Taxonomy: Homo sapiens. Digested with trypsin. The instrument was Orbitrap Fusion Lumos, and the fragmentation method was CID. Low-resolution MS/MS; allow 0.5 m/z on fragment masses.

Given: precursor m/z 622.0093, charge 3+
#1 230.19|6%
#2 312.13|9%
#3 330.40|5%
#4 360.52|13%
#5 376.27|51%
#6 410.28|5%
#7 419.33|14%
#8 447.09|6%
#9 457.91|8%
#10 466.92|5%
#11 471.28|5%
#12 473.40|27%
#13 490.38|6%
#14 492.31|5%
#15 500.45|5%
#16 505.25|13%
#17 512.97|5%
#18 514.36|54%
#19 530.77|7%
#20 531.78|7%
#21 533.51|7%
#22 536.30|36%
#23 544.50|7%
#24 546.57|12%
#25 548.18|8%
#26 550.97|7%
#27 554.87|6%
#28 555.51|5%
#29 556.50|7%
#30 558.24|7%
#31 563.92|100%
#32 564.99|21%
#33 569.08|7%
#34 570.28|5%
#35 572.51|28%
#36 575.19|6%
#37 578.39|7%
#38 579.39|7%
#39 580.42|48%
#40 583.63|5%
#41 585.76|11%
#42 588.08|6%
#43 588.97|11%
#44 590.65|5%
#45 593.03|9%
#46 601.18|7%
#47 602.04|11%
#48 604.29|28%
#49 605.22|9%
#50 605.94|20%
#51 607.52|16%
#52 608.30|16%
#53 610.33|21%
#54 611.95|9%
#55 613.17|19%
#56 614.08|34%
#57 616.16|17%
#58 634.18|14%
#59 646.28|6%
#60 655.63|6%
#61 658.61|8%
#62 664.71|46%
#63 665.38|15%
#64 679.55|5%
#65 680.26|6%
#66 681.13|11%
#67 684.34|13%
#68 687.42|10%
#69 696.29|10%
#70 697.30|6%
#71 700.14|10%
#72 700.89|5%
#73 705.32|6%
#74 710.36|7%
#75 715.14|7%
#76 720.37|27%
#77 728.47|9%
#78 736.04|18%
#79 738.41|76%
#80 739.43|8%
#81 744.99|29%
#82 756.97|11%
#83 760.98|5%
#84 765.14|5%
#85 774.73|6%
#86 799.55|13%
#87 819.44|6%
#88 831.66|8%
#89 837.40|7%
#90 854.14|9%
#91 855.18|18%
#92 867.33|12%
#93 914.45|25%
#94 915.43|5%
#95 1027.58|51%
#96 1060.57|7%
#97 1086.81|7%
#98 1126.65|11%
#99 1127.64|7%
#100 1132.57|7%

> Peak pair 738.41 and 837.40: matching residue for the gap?
The gap amounts to 98.99; the matching residue is valine (V) at residue mass 99.07.

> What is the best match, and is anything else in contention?
(+229.16)-VILEDDLVDSC(+57.02)K(+229.16) (0.99)

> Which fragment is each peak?
* 312.13 = y3++
* 376.27 = y1
* 419.33 = y5++
* 457.91 = b6++
* 505.25 = b7-H2O++
* 514.36 = b7++
* 533.51 = y7++
* 536.30 = y2
* 563.92 = b8++
* 616.16 = p-H2O+++
* 664.71 = b10++
* 684.34 = b4
* 720.37 = y4-H2O
* 736.04 = b11-H2O++
* 738.41 = y4
* 739.43 = y4 isotope
* 744.99 = b11++
* 799.55 = b5
* 819.44 = y5-H2O
* 837.40 = y5
* 914.45 = b6
* 915.43 = b6 isotope
* 1027.58 = b7
* 1126.65 = b8
* 1127.64 = b8 isotope